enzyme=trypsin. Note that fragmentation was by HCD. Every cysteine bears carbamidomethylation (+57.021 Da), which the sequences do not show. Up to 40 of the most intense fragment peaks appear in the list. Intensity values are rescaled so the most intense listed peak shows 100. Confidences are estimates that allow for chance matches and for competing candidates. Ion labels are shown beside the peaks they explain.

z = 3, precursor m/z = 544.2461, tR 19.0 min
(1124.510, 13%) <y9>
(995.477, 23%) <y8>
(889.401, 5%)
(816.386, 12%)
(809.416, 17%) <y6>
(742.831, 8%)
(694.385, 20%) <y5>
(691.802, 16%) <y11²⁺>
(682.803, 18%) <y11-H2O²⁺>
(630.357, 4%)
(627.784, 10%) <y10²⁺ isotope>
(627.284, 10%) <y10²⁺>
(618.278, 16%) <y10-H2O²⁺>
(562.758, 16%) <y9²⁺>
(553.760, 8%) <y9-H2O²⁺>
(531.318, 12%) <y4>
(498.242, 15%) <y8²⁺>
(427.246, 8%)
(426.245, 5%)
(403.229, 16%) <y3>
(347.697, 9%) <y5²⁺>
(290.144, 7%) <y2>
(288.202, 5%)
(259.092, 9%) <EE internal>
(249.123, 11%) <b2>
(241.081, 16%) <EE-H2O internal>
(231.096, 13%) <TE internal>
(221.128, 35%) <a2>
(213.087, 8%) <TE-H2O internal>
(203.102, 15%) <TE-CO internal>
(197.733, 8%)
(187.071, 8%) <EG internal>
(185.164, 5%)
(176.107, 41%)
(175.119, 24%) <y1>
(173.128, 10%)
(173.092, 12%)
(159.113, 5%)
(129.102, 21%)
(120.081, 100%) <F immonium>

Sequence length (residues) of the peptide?
Length: 13 residues.

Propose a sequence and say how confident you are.
FTEEEGEDYKLDR
Match probability: 0.99
Next best: none

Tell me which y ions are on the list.
y1, y2, y3, y4, y5, y6, y8, y9, y10 and y11.